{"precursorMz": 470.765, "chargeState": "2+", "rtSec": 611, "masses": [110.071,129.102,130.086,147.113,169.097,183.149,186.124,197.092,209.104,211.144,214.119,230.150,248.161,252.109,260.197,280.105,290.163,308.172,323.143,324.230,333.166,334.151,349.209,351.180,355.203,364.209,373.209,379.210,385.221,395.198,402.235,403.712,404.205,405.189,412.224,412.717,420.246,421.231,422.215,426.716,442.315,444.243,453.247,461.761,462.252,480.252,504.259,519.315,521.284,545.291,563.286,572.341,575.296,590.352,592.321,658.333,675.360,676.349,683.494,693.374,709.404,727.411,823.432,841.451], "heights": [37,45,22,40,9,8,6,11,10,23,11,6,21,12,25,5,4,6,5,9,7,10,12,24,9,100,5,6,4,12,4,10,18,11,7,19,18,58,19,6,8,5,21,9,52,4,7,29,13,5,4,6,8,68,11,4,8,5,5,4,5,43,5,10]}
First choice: VNHAVATTK - secure
Elemental formula: C40H69N13O13; Matched intensity: 82%; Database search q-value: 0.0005; Observed mass: 939.515 Da
Annotated peaks: 110.07 immonium H; 129.10 y1-H2O; 130.09 y1-NH3; 147.11 y1; 186.12 a2; 197.09 b2-NH3; 209.10 int. HA; 214.12 b2; 230.15 y2-H2O; 248.16 y2; 252.11 int. NH; 308.17 int. HAV; 333.17 b3-H2O; 334.15 b3-NH3; 349.21 y3; 351.18 b3; 355.20 y7-H2O²⁺; 364.21 y7²⁺; 373.21 int. VATT; 379.21 int. HAVA; 402.24 y4-H2O; 404.21 b4-H2O; 405.19 b4-NH3; 412.22 y8-H2O²⁺; 412.72 y8-NH3²⁺; 420.25 y4; 421.23 y8²⁺; 422.22 b4; 461.76 prec-H2O²⁺; 462.25 prec-NH3²⁺; 504.26 b5-NH3; 519.32 y5; 521.28 b5; 572.34 y6-H2O; 575.30 b6-NH3; 590.35 y6; 592.32 b6; 675.36 b7-H2O; 693.37 b7; 709.40 y7-H2O; 727.41 y7; 841.45 y8

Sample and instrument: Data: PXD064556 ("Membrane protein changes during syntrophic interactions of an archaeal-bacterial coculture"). Organisms in this study: Nitratidesulfovibrio vulgaris str. Hildenborough and Methanococcus maripaludis S2. The sample: treatment: monoculture; material: whole cells; medium: CCMA medium, anaerobic, 37 °C; time: stationary phase. Enzyme: trypsin. Spectra were recorded on Orbitrap Exploris 480 using HCD fragmentation.